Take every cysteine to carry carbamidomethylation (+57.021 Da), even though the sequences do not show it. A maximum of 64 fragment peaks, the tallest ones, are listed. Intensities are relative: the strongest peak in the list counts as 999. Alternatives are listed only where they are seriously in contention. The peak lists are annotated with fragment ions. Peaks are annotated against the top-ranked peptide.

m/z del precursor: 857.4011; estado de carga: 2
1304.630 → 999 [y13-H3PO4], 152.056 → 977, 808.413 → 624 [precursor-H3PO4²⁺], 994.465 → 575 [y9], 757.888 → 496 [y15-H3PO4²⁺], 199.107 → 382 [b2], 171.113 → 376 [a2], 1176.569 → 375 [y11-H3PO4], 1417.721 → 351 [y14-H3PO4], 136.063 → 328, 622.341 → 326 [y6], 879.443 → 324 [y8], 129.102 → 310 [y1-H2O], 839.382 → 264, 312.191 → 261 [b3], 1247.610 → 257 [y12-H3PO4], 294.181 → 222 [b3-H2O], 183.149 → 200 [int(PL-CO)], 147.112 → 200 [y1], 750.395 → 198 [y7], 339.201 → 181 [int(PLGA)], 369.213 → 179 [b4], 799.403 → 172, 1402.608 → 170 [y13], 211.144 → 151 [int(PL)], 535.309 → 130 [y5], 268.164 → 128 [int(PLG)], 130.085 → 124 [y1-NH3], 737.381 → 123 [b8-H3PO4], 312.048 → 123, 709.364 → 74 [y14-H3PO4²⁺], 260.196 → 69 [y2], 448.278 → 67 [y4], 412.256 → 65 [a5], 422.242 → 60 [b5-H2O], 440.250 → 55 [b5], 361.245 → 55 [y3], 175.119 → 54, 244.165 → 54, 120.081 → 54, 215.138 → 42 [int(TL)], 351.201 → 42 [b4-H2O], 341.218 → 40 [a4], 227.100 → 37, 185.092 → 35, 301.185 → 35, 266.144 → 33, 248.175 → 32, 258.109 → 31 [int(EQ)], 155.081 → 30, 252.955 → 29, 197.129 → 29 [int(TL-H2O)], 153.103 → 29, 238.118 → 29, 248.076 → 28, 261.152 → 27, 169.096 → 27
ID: TPLGAS[+79.9663]LDEQSSSTLK - 99%
Theoretical neutral mass: 1712.7870 Da
Share of listed intensity explained: 78%
Bond coverage: 13 of 15
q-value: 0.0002
Source protein: Protein ITPRID2 (ITPRID2, P28290)
Location: 87-102
Organism: Homo sapiens
Residues the ladder does not order: T1-P2, S6-L7

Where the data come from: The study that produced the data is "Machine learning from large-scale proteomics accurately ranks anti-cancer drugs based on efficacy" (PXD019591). Biological source: Homo sapiens. The sample: material: cancer cell line. The sample was digested using trypsin. Analysis was carried out on Q Exactive Plus.